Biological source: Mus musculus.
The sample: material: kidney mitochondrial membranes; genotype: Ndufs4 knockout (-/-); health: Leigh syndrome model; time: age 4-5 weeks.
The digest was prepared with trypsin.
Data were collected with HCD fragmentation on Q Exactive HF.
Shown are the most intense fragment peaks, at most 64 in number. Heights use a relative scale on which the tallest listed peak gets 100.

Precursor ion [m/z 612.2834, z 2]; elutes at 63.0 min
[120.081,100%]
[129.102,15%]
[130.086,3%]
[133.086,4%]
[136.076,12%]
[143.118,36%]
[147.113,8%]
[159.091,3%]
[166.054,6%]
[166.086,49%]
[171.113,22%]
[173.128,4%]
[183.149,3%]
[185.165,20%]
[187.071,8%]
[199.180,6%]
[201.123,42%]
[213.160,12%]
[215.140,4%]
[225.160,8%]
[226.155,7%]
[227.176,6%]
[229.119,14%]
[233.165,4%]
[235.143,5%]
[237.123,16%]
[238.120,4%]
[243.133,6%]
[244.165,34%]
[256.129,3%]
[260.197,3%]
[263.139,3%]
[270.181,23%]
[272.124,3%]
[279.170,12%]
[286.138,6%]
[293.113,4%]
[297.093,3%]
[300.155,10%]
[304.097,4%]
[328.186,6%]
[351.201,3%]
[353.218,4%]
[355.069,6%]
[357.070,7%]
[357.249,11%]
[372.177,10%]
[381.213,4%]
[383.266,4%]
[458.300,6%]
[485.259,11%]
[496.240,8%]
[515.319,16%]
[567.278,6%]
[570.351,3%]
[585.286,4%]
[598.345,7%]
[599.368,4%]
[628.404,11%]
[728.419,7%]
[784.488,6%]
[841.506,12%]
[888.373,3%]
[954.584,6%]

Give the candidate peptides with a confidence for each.
EGVLDAMGDVAF (confidence 99%)

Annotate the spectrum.
120.081: imm(F), 166.086: y1, 187.071: b2, 237.123: y2, 270.181: internal GVL, 272.124: internal GDV, 286.138: b3, 300.155: internal LDA, 304.097: internal MGD, 328.186: internal VLD, 381.213: b4-H2O, 496.240: b5-H2O, 567.278: b6-H2O, 585.286: b6, 888.373: b9

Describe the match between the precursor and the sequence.
The calculated m/z equals 612.2843; accordingly, the error equals -1.4 ppm.

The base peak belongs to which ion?
Ion imm(F) is the peak at m/z 120.081: the immonium ion of phenylalanine.

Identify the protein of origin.
Carboxylesterase 1F (Ces1f, Q91WU0), residues 413 to 424.

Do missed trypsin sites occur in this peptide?
Count: 0.